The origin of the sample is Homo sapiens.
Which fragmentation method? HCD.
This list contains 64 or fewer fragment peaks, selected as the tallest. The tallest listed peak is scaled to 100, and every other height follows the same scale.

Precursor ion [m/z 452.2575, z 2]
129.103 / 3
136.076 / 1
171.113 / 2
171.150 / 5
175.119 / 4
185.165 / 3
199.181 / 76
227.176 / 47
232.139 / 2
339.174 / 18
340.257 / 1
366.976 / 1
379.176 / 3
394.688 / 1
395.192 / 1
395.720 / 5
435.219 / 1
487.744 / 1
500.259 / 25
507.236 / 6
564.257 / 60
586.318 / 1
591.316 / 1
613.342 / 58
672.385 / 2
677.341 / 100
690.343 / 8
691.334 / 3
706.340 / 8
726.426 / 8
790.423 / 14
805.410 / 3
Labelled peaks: 677.341 is y6 | 199.181 is a2 | 564.257 is y5 | 613.342 is y6-CH4SO | 227.176 is b2 | 500.259 is y5-CH4SO | 339.174 is y6(2+) | 790.423 is y7 | 726.426 is y7-CH4SO | 507.236 is y4 | 395.720 is y7(2+) | 175.119 is y1 | 379.176 is y3 | 171.113 is int. LG | 232.139 is y2 | 340.257 is b3
Proposed peptide: ILLGQM[Oxidation]GR (confidence 99%)
Chemical formula: C38H70N12O11S | Species: Homo sapiens | Measured neutral mass: 902.500 Da